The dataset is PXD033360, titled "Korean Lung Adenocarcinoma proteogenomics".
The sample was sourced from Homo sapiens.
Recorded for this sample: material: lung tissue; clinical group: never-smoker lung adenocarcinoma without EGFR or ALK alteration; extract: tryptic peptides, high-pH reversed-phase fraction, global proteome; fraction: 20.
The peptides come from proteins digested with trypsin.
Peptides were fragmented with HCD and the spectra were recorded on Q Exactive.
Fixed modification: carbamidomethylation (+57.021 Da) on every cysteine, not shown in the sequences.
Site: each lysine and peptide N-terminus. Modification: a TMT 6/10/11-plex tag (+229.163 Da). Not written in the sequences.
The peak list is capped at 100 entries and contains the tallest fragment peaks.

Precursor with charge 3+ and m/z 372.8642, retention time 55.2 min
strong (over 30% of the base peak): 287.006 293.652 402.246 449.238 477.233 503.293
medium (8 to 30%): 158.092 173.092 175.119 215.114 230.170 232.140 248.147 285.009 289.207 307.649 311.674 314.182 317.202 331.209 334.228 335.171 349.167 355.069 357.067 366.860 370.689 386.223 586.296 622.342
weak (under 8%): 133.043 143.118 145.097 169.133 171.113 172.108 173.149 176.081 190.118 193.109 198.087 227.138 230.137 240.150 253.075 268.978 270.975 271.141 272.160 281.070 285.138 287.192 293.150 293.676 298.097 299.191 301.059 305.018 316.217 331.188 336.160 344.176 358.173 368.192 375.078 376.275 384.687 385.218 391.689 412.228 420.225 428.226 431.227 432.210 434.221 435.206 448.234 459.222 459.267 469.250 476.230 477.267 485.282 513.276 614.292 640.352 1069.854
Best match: SCHTAVGR
Chance of being right: 98%
Lower-ranked matches: none in contention
Mass error: -0.1 ppm
Taxon: Homo sapiens
Peaks accounted for: 175.119 -> y(1), 232.140 -> y(2), 331.209 -> y(3), 402.246 -> y(4), 503.293 -> y(5), 640.352 -> y(6), 317.202 -> b(1), 477.233 -> b(2), 614.292 -> b(3), 307.649 -> b(3)^2, 358.173 -> b(4)^2, 158.092 -> y(1)-NH3, 215.114 -> y(2)-NH3, 314.182 -> y(3)-NH3, 385.218 -> y(4)-NH3, 485.282 -> y(5)-H2O, 622.342 -> y(6)-H2O, 311.674 -> y(6)-H2O^2, 391.689 -> y(7)-H2O^2, 459.222 -> b(2)-H2O, 349.167 -> b(4)-H2O^2, 384.687 -> b(5)-H2O^2, 434.221 -> b(6)-H2O^2, 289.207 -> a(1), 449.238 -> a(2), 586.296 -> a(3), 366.860 -> p-H2O^3, 143.118 -> int AV-CO, 145.097 -> int TA-CO, 171.113 -> int AV, 173.092 -> int TA, 272.160 -> int TAV, 298.097 -> int CH, 133.043 -> Imm-C(cam), 230.170 -> cleaved tag